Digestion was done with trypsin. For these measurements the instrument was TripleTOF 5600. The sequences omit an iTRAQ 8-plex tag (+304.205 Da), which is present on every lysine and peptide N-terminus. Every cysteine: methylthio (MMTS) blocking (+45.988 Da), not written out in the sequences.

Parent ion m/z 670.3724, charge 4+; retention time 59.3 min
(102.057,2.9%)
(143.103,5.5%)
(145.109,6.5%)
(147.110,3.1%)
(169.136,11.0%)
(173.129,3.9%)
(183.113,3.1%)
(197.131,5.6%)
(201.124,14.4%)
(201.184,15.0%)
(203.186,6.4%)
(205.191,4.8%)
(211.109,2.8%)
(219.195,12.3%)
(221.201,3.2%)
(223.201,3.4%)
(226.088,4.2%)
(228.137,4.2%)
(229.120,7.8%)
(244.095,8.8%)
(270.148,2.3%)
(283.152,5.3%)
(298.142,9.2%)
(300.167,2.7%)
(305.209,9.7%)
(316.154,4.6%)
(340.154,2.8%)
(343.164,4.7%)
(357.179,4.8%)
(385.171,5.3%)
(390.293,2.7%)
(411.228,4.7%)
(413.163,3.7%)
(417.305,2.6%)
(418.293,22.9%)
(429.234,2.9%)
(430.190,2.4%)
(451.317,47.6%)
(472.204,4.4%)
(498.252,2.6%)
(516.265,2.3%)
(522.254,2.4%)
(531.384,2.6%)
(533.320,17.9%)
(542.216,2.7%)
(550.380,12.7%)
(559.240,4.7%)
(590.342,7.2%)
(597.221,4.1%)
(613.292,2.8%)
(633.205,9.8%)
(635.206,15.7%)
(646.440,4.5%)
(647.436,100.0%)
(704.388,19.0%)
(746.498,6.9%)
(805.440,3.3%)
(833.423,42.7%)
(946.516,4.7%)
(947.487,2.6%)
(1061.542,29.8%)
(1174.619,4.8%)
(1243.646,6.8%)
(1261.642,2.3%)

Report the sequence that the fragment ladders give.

For the precursor at m/z 670.3724 in charge state 4+, the neutral mass is 2677.460 Da.

y ladder (C-terminus first), start = water + proton (19.018):
y1 451.317: +432.299 = K(+304.21)
y2 550.380: +99.063 = V
y3 647.436: +97.056 = P
y4 746.498: +99.062 = V
From the end of the y ladder to the whole peptide (MH+): 1931.97 = a gap that this step does not resolve

b-ion series, N-terminus onward, starting at 1.007 (a proton):
b1 418.293: +417.286 = L/I with the terminal +304.21
b2 533.320: +115.027 = D
b3 590.342: +57.022 = G
b4 704.388: +114.046 = N
b5 833.423: +129.035 = E
b6 946.516: +113.093 = L/I
b7 1061.542: +115.026 = D
b8 1174.619: +113.077 = L/I
b9 1261.642: +87.023 = S

From b 1261.642, y 746.498 and the neutral mass: 671.34 = a gap that this step does not resolve

So far the sequence reads LDGNELDLS{671.34}VPVK, with masses in place of the unread parts. I and L are not distinguished.

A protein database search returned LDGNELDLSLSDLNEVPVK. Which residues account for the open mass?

The gap of 671.34 is LSDLNE, calculated 671.313.
Peptide mass: 2677.464 Da (calculated).

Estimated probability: 0.99
Assigned peaks: y1+ = 451.317, y2+ = 550.380, y3+ = 647.436, y4+ = 746.498, b1+ = 418.293, b2+ = 533.320, b3+ = 590.342, b4+ = 704.388, b5+ = 833.423, b6+ = 946.516, b7+ = 1061.542, b8+ = 1174.619, b9+ = 1261.642, b9-H2O+ = 1243.646, a1+ = 390.293, internal-LS-CO = 173.129, internal-LS-H2O = 183.113, internal-LS = 201.124, internal-LDLS = 429.234, internal-SDLN = 430.190, internal-NELD = 472.204, tag ion = 305.209